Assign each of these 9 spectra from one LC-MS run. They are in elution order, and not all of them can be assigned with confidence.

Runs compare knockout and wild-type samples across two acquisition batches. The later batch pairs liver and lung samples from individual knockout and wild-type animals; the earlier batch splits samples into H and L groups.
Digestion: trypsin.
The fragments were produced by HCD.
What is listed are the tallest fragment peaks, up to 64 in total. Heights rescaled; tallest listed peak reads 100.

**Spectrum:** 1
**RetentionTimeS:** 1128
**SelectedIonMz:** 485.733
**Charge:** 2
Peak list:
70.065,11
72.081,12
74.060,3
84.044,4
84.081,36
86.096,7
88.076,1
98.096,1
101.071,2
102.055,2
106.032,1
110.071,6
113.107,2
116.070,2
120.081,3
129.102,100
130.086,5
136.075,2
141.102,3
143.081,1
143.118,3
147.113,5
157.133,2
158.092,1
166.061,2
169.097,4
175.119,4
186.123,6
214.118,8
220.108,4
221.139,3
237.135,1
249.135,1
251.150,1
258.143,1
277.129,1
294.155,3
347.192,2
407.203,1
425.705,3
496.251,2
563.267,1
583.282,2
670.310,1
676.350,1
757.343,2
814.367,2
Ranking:
* [Carbamidomethyl]-VGSSSSSFR, moderate
Annotated peaks: imm. V 72.081 | imm. F 120.081 | a1 129.102 | y1-NH3 158.092 | y1 175.119 | a2 186.123 | b2 214.118 | y4 496.251 | y5 583.282 | y6 670.310 | y7 757.343 | y8 814.367

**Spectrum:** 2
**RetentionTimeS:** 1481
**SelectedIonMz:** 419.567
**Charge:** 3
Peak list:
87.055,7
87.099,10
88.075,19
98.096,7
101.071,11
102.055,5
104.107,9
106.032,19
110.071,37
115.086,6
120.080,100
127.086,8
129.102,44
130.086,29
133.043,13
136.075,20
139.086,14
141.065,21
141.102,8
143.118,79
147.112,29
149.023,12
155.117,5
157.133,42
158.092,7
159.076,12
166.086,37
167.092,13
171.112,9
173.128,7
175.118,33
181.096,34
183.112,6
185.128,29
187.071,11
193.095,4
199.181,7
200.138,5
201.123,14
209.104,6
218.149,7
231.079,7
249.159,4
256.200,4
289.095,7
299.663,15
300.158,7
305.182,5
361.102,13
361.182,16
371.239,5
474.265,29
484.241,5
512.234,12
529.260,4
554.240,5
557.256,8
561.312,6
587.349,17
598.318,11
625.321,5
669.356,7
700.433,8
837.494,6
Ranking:
* [Carbamidomethyl]-GPAHHLLLGER, very weak
* GPAH[Carbamidomethyl]HLLLGER, very weak
* LADLEGALQQAK, very weak
Annotated peaks, assuming the first: a1 87.055 | imm. E 102.055 | imm. H 110.071 | y1-NH3 158.092 | y1 175.118 | y3++ 181.096 | y3 361.182 | y4 474.265 | a5 529.260 | b5 557.256 | y5 587.349 | y6 700.433 | y7 837.494

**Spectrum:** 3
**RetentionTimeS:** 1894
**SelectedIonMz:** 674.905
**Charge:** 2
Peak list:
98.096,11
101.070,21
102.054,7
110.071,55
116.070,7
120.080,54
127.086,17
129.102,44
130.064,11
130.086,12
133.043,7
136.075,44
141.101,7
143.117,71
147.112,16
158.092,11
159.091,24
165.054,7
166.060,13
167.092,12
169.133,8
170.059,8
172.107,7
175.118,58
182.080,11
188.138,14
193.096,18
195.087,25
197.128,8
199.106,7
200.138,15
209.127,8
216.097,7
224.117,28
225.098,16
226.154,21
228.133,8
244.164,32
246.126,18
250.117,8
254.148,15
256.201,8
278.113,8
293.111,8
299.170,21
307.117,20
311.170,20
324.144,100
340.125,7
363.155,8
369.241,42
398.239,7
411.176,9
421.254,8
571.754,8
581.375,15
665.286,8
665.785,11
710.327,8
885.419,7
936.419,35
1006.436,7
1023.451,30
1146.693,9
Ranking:
* [Carbamidomethyl]-LQVVDRPLPVR, weak
Annotated peaks: imm. Q 101.070 | a1 143.117 | y1-NH3 158.092 | y1 175.118 | b2 299.170 | y6++ 369.241 | b3 398.239 | y5 581.375

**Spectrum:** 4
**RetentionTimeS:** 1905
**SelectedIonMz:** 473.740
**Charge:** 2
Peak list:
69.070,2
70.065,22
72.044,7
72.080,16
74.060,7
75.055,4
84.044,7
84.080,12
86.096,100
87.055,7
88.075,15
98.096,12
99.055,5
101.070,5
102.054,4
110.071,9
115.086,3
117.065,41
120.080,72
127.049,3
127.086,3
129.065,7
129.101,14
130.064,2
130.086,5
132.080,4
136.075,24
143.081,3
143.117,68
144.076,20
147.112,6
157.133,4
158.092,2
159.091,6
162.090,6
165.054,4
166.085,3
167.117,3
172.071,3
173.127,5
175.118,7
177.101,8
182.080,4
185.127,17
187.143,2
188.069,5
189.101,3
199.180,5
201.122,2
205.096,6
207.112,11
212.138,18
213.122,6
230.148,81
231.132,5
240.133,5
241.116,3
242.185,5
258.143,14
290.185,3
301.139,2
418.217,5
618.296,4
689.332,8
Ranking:
* [Carbamidomethyl]-SLAAEWGR, very weak
Annotated peaks: imm. E-H2O 84.044 | imm. L/I 86.096 | imm. E 102.054 | a1 117.065 | y1-NH3 158.092 | imm. W 159.091 | y1 175.118 | a2 230.148 | b2-H2O 240.133 | b2 258.143 | y5-NH3++ 301.139 | y3 418.217 | y5 618.296 | y6 689.332

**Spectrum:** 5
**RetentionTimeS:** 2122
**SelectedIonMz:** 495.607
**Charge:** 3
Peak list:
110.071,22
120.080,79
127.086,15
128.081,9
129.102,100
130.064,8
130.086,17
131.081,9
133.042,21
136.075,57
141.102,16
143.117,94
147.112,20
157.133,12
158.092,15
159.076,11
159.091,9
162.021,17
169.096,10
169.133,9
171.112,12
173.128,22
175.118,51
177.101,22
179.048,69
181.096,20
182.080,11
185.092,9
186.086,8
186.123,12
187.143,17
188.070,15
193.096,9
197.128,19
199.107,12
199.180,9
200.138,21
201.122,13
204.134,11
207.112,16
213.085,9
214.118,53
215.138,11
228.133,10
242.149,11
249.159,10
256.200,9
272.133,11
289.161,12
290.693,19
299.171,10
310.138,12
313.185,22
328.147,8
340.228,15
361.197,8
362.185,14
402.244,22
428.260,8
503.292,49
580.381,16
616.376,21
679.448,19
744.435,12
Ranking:
* [Carbamidomethyl]-VGVPTETGALTLNR, moderate
Annotated peaks: a1 129.102 | y1-NH3 158.092 | y1 175.118 | a2 186.123 | b2 214.118 | int(GAL) 242.149 | y2-NH3 272.133 | y2 289.161 | int(PTE-H2O) 310.138 | b3 313.185 | int(PTE) 328.147 | y3 402.244 | y4 503.292 | y5 616.376 | y7 744.435

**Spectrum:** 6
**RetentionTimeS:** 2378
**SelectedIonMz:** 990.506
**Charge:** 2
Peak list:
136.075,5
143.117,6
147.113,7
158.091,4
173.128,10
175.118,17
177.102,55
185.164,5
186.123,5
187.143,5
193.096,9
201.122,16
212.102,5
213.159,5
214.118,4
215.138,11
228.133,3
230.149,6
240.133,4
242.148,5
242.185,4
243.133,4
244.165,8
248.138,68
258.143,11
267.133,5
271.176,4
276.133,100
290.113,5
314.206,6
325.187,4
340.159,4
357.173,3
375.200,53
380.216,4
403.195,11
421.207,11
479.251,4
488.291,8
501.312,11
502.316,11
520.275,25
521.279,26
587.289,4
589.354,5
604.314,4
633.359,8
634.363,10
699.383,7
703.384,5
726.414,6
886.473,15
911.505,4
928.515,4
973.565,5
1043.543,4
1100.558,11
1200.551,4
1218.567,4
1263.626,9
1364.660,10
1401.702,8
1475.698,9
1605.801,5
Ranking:
* [Carbamidomethyl]-FAVLQTYGDTTHTLVEK, moderate
Annotated peaks: imm. Y 136.075 | y1 147.113 | a1 177.102 | int(VL-CO) 185.164 | int(TL-CO) 187.143 | int(VL) 213.159 | int(TL) 215.138 | int(LQ) 242.148 | a2 248.138 | y2-H2O 258.143 | b2 276.133 | int(TLV) 314.206 | int(TTH) 340.159 | b3 375.200 | b4 488.291 | y5 589.354 | b6-H2O 699.383 | y6 726.414 | y8 928.515 | y9 1043.543 | y10 1100.558 | y11 1263.626 | y12 1364.660 | b13-NH3 1475.698 | b14 1605.801

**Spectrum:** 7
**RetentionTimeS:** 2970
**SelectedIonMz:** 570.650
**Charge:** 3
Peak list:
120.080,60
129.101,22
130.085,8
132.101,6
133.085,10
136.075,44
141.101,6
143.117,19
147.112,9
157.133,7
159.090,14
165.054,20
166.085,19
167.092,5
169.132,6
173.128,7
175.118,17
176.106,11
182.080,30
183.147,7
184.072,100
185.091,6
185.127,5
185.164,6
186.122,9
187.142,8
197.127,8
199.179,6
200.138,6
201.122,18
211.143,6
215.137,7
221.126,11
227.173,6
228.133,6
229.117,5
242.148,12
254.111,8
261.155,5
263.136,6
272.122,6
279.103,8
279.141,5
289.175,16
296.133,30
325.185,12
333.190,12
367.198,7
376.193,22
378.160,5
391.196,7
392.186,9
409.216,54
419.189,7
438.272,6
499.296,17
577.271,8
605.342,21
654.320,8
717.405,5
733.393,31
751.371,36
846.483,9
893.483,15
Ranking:
* [Carbamidomethyl]-THLPVQLLPSSFWK, weak
* TH[Carbamidomethyl]LPVQLLPSSFWK, very weak
These differ only in where the modification sits.
Annotated peaks, assuming the first: imm. F 120.080 | y1-H2O 129.101 | y1-NH3 130.085 | y1 147.112 | imm. W 159.090 | int(PSS-H2O) 254.111 | int(PSS) 272.122 | b2 296.133 | int(PVQ) 325.185 | y2 333.190 | b6++ 367.198 | y6++ 376.193 | b3 409.216 | int(PSSF) 419.189 | b5 605.342 | y5 654.320 | b6 733.393 | y6 751.371 | b7 846.483

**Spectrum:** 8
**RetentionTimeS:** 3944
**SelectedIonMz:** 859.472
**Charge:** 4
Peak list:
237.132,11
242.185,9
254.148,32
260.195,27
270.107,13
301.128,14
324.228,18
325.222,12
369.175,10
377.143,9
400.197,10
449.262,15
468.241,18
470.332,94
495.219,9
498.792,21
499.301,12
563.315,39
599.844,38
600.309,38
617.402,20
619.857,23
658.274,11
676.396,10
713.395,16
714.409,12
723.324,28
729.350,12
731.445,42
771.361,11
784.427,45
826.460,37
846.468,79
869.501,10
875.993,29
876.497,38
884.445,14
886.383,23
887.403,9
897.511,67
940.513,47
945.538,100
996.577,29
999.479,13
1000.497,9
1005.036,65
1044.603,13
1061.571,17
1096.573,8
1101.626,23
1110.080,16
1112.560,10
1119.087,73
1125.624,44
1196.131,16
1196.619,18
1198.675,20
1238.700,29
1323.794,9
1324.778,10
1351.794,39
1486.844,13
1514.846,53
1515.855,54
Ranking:
* [Carbamidomethyl]-LSRADIALVELLYHVEELDPGVVDNFPLLK, very weak
* LSRAD[Carbamidomethyl]IALVELLYHVEELDPGVVDNFPLLK, very weak
These differ only in where the modification sits.
Annotated peaks, assuming the first: int(HV) 237.132 | y2-H2O 242.185 | int(PGV) 254.148 | y2 260.195 | int(DPG) 270.107 | int(YH) 301.128 | int(PLL) 324.228 | int(DPGV) 369.175 | int(DNF) 377.143 | int(YHV) 400.197 | b8++ 449.262 | int(PGVVD) 468.241 | y4 470.332 | int(HVEE) 495.219 | b9++ 498.792 | b10++ 563.315 | y11++ 599.844 | b5 600.309 | y5 617.402 | b11++ 619.857 | b12++ 676.396 | b6 713.395 | y6-NH3 714.409 | y6 731.445 | b7 784.427 | b14++ 826.460 | y7 846.468 | b15++ 875.993 | b15++ isotope 876.497 | b8 897.511 | b16++ 940.513 | y8 945.538 | b9 996.577 | b17++ 1005.036 | y9 1044.603 | b18++ 1061.571 | y10 1101.626 | b19-H2O++ 1110.080 | b19++ 1119.087 | b10 1125.624 | b21++ 1196.131 | y11 1198.675 | b11 1238.700 | a12 1323.794 | b12 1351.794 | b13 1514.846 | b13 isotope 1515.855

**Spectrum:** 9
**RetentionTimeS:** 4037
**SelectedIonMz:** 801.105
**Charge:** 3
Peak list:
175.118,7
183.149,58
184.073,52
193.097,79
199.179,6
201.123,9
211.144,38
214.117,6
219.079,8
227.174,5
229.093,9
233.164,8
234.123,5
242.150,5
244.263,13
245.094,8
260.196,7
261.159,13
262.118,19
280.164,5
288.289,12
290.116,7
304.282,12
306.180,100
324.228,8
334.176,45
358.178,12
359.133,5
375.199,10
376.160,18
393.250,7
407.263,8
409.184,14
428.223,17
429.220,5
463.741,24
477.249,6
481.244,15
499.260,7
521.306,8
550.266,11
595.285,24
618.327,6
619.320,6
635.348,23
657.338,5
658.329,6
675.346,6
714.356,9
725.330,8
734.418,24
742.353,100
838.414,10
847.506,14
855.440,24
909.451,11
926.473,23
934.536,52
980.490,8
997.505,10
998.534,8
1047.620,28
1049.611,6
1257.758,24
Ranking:
* [Carbamidomethyl]-YLFNFIAAM[Oxidation]PLISLVNNFLK, moderate
Annotated peaks: int(PL-CO) 183.149 | a1 193.097 | int(LI-CO) 199.179 | int(IS) 201.123 | int(PL) 211.144 | int(VN) 214.117 | int(AM[Oxidation]) 219.079 | int(LI) 227.174 | int(NN) 229.093 | int(FN-CO) 234.123 | int(M[Oxidation]P) 245.094 | y2 260.196 | y4++ 261.159 | int(FN) 262.118 | int(AAM[Oxidation]) 290.116 | a2 306.180 | int(PLI) 324.228 | b2 334.176 | int(M[Oxidation]PL) 358.178 | int(LFN) 375.199 | int(NNF) 376.160 | y3 407.263 | int(FNF) 409.184 | b3 481.244 | y4 521.306 | b4 595.285 | y5-NH3 618.327 | y5 635.348 | a5 714.356 | b5-NH3 725.330 | y6 734.418 | b5 742.353 | b6-NH3 838.414 | y7 847.506 | b6 855.440 | b7-NH3 909.451 | b7 926.473 | y8 934.536 | b8-NH3 980.490 | b8 997.505 | y9 1047.620 | y11 1257.758